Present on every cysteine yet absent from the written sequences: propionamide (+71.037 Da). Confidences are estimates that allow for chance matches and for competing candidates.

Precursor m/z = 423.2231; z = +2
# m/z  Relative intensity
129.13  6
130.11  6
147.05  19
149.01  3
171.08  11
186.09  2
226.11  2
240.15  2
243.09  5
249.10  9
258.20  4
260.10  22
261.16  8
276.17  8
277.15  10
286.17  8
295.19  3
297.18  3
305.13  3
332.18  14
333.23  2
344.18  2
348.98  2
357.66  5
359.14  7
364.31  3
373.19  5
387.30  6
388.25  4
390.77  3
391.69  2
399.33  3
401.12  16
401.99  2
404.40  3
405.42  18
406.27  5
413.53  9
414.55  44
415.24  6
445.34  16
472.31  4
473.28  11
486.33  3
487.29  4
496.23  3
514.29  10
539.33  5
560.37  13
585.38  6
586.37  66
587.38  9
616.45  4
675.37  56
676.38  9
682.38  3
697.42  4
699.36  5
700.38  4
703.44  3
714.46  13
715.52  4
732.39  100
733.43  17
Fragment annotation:
- 147.05: y1
- 261.16: y2
- 332.18: y3
- 445.34: y4
- 560.37: y5
- 675.37: y6
- 732.39: y7
- 171.08: b2
- 286.17: b3
- 401.12: b4
- 514.29: b5
- 585.38: b6
- 699.36: b7
- 129.13: y1-H2O
- 130.11: y1-NH3
- 714.46: y7-H2O
- 496.23: b5-H2O
- 682.38: b7-NH3
- 258.20: a3
- 373.19: a4
- 414.55: precursor-H2O^2
- 401.99: b4 iso1
- 676.38: y6 iso1
- 715.52: y7-H2O iso1
- 733.43: y7 iso1
Proposed peptides: {"IGDDIANK": "99%"}
PTMs: none
Chemical formula: C35H60N10O14
Mass error: +3.1 ppm
Bond coverage: 7 of 7
Taxon: Clostridioides difficile

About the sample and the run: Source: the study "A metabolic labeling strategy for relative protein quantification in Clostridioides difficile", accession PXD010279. This one is from Clostridioides difficile 630. The sample: strain: 630Δerm; material: cells; extract: cytosolic protein fraction; medium: brain heart infusion (BHI) complex medium; time: late exponential phase; internal standard: 15N-labelled cells grown on 15N-CDCM. Proteolysis was carried out with trypsin. Recorded with CID fragmentation (instrument: LTQ Orbitrap Velos). Expect fragment mass errors of up to 0.5 m/z.